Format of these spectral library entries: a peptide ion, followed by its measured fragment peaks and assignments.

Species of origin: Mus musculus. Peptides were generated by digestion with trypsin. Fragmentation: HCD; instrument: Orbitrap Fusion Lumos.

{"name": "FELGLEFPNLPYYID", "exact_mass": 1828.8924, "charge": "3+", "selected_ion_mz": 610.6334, "ions": [[150.368, 0.04], [160.379, 0.04], [165.226, 0.05], [170.061, 0.06], [181.599, 0.14], [182.091, 0.05], [184.106, 0.05], [212.102, 0.54], [233.127, 1.00], [243.133, 0.07], [247.127, 0.50, "y2"], [249.122, 0.44, "a2"], [249.159, 0.28], [261.122, 0.86], [277.117, 0.74, "b2"], [277.153, 0.13], [277.332, 0.05], [280.164, 0.10], [284.195, 0.07, "internal LGL"], [297.190, 0.07], [300.154, 0.24, "internal ELG"], [325.185, 0.56, "internal PNL"], [331.316, 0.06], [345.179, 0.11], [359.170, 0.19, "internal FPN"], [390.200, 0.20, "b3"], [395.227, 0.11], [396.190, 0.19], [413.237, 0.19, "internal ELGL"], [422.238, 0.07, "internal PNLP"], [424.184, 0.67, "internal PYY"], [444.259, 0.11], [447.222, 0.29, "b4"], [472.252, 0.18, "internal FPNL"], [492.250, 0.08], [509.275, 0.16], [515.285, 0.11], [524.265, 0.10], [532.310, 0.22, "a5"], [537.267, 0.16, "internal LPYY"], [542.289, 0.08, "b5-H2O"], [549.267, 0.08], [557.304, 0.22], [558.254, 0.10], [560.305, 0.24, "b5"], [568.274, 0.10], [576.262, 0.12], [583.285, 0.13], [585.300, 0.43, "internal PNLPY"], [594.289, 0.07], [601.295, 0.15], [621.286, 0.08], [635.276, 0.07], [644.326, 0.10], [661.352, 0.14, "a6"], [670.305, 0.12, "y5"], [671.336, 0.09, "b6-H2O"], [689.346, 0.44, "b6"], [703.344, 0.07], [705.323, 0.07], [714.373, 0.08], [720.365, 0.18], [723.334, 0.15], [731.337, 0.09], [732.364, 0.12], [748.362, 0.46, "internal PNLPYY"], [771.397, 0.22], [808.417, 0.12, "a7"], [818.404, 0.13, "b7-H2O"], [836.413, 0.48, "b7"], [856.481, 0.09], [867.446, 0.11], [884.480, 0.26], [994.478, 0.08, "y8"], [1013.522, 0.14], [1047.508, 0.63, "b9"], [1133.588, 0.07], [1142.579, 0.13, "b10-H2O"], [1143.570, 0.17, "b10-NH3"], [1155.264, 0.07], [1160.590, 0.86, "b10"], [1174.362, 0.07], [1209.607, 0.08], [1420.703, 0.10, "b12"], [1740.461, 0.07], [1779.985, 0.07]]}
Conf.: very high

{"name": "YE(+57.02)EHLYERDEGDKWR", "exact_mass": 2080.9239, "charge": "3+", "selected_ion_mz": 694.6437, "ions": [[159.075, 0.04], [159.090, 0.02, "Imm-W"], [175.118, 0.10, "y1"], [202.085, 0.08], [221.102, 0.02], [223.154, 0.02, "internal HL-CO"], [244.164, 0.02], [247.106, 0.03], [249.097, 0.03, "internal EH-H2O"], [249.158, 0.05], [251.148, 0.03, "internal HL"], [265.116, 0.02], [267.107, 0.05, "internal EH"], [277.116, 0.02], [316.111, 0.02, "internal E(+57.02)E"], [322.138, 0.39, "a2"], [331.172, 0.02, "y5++"], [350.132, 0.25, "b2"], [361.196, 0.02, "y2"], [380.191, 0.02, "internal EHL"], [453.170, 0.02, "internal E(+57.02)EH"], [472.264, 0.02, "y3-NH3"], [479.175, 0.08, "b3"], [481.164, 0.02], [489.290, 0.37, "y3"], [500.281, 0.02], [531.257, 0.07, "y8++"], [535.256, 0.13, "y12+++"], [566.259, 0.02], [572.267, 0.05], [578.269, 0.04, "y13+++"], [588.236, 0.03, "a4"], [595.778, 0.07, "y9++"], [597.277, 0.05], [597.946, 0.03], [615.280, 0.10], [616.232, 0.08, "b4"], [628.283, 0.02], [628.614, 0.04], [634.286, 0.12], [640.289, 0.12, "y14+++"], [643.617, 0.02], [646.776, 0.03, "b9++"], [657.954, 0.02], [661.338, 0.09, "y5"], [663.630, 0.09], [668.797, 0.03, "y10-NH3++"], [674.634, 0.02], [677.309, 0.41, "y10++"], [682.965, 0.02], [683.297, 0.05], [688.642, 0.08, "parent-H2O+++"], [688.970, 0.17, "parent-NH3+++"], [697.306, 0.02], [701.321, 0.04, "a5"], [711.296, 0.04, "b10++"], [725.338, 0.05, "y11-NH3++"], [729.316, 0.06, "b5"], [733.850, 0.43, "y11++"], [772.367, 0.03, "y6-H2O"], [779.848, 0.02], [790.379, 0.10, "y6"], [793.376, 0.05, "y12-H2O++"], [793.868, 0.05, "y12-NH3++"], [797.322, 0.13, "b12++"], [802.379, 0.55, "y12++"], [814.380, 0.02], [828.386, 0.02], [836.887, 0.02], [849.382, 0.02], [849.876, 0.03], [857.894, 0.12, "y13-H2O++"], [858.392, 0.18, "y13-NH3++"], [861.871, 0.03], [865.326, 0.05], [866.900, 1.00, "y13++"], [870.375, 0.02], [871.893, 0.02], [886.905, 0.02], [888.390, 0.02], [892.384, 0.02, "b6"], [895.407, 0.04], [905.405, 0.06, "y7"], [922.415, 0.11], [936.414, 0.03], [936.914, 0.05], [942.422, 0.02], [943.421, 0.05], [945.900, 0.02, "b14-NH3++"], [951.421, 0.06, "y14-NH3++"], [959.931, 0.31, "y14++"], [965.416, 0.02], [978.408, 0.04], [1044.473, 0.02, "y8-NH3"], [1115.469, 0.04], [1226.491, 0.02], [1244.511, 0.10], [1319.560, 0.02], [1336.579, 0.04, "y10-NH3"], [1430.573, 0.03]]}
Conf.: high

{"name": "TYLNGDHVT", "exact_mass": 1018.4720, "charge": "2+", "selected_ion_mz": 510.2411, "ions": [[101.070, 0.02], [110.071, 0.02, "Imm-H"], [136.075, 0.08, "Imm-Y"], [192.101, 0.03], [193.096, 0.03], [209.139, 0.01], [219.112, 0.01], [237.122, 1.00, "a2"], [249.159, 0.04, "internal YL-CO"], [253.092, 0.01, "internal DH"], [265.117, 0.21, "b2"], [277.153, 0.01, "internal YL"], [310.113, 0.05, "internal GDH"], [352.160, 0.01, "internal DHV"], [356.191, 0.07, "y3"], [378.201, 0.01, "b3"], [381.186, 0.01], [396.161, 0.02], [407.129, 0.02], [409.181, 0.04, "internal GDHV"], [424.156, 0.09, "internal NGDH"], [471.218, 0.01, "y4"], [492.218, 0.02], [495.229, 0.05], [506.198, 0.02], [520.214, 0.02], [523.224, 0.10], [528.239, 0.05, "y5"], [537.240, 0.14], [590.302, 0.01], [591.288, 0.02], [608.312, 0.09], [618.297, 0.01], [619.282, 0.03], [624.271, 0.02, "y6-H2O"], [625.256, 0.03, "y6-NH3"], [636.307, 0.16], [642.281, 0.16, "y6"], [653.250, 0.02], [700.301, 0.01], [737.354, 0.03, "y7-H2O"], [738.344, 0.02, "y7-NH3"], [755.364, 0.24, "y7"], [801.349, 0.01, "b7"], [918.427, 0.02, "y8"]]}
Conf.: very high